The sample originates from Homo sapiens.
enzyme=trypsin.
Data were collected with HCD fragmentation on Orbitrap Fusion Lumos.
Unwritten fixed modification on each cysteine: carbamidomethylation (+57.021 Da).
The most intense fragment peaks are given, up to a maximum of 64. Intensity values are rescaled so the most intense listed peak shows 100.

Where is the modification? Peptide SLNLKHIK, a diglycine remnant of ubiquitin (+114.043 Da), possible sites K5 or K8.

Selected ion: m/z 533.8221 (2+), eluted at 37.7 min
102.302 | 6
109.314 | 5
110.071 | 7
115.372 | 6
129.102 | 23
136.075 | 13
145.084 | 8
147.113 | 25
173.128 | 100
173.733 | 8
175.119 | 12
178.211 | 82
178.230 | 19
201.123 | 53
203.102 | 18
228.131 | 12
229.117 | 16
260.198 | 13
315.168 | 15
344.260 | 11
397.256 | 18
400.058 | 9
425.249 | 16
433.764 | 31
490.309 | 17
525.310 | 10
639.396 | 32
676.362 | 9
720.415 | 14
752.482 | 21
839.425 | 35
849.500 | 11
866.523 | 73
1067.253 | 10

Site = K5; peptide = SLNLK[GG]HIK. The assignment to K5 agrees with y1+ at 147.113, y2+ at 260.198 and y3+ at 397.256, while the assignment to K8 does not.

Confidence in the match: 99%
Identified fragments: 110.071 = imm. H | 129.102 = y1-H2O+ | 147.113 = y1+ | 173.128 = a2+ | 201.123 = b2+ | 260.198 = y2+ | 315.168 = b3+ | 397.256 = y3+ | 425.249 = y6-NH3++ | 433.764 = y6++ | 490.309 = y7++ | 525.310 = precursor-NH3++ | 639.396 = y4+ | 752.482 = y5+ | 849.500 = y6-NH3+ | 866.523 = y6+